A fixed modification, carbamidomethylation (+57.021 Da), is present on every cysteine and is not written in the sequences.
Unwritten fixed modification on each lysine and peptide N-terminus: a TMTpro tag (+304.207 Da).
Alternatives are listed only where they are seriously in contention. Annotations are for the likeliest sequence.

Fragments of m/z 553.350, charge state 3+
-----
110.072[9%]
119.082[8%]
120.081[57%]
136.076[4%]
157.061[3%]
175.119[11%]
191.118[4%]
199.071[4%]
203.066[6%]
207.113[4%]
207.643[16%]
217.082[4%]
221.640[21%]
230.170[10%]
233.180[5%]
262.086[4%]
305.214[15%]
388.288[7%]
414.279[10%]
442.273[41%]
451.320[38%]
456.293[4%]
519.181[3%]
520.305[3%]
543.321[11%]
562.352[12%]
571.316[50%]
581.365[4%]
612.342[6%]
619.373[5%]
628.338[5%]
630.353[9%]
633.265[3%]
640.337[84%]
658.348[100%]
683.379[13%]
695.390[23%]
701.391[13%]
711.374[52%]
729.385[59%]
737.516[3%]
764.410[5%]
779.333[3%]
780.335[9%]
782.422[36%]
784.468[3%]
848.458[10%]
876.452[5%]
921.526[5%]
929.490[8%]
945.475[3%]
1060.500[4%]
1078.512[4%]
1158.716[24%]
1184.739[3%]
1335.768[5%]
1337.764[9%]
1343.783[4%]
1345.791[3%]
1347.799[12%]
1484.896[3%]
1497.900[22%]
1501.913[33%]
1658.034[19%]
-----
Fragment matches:
imm(H): 110.072
y1: 175.119
cleaved tag: 305.214
y4: 456.293
b1: 737.516
y7: 784.468
y8: 921.526
b5-H2O: 1184.739
precursor: 1658.034
Match: KHNLTPLAR
Conf.: 90%
Theoretical neutral mass: 1657.0285 Da
Intensity explained: 7%
Bonds covered: 4 of 8
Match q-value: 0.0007
Source protein: 3-ketoacyl-CoA thiolase, mitochondrial (ACAA2, A0A9F2QY39)
Location: 270-278
Protein's organism: Python bivittatus
Neutral mass: 1657.028 Da
Stretches of unproven order: N3-T5, P6-A8

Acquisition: The sample was sourced from Python bivittatus. Conditions of this sample: material: heart ventricle tissue; mixed: pooled feeding timepoints (TMT multiplex). The peptides result from digestion with trypsin. Run on Q Exactive HF-X. Note that fragments of known charge are reported as if singly charged.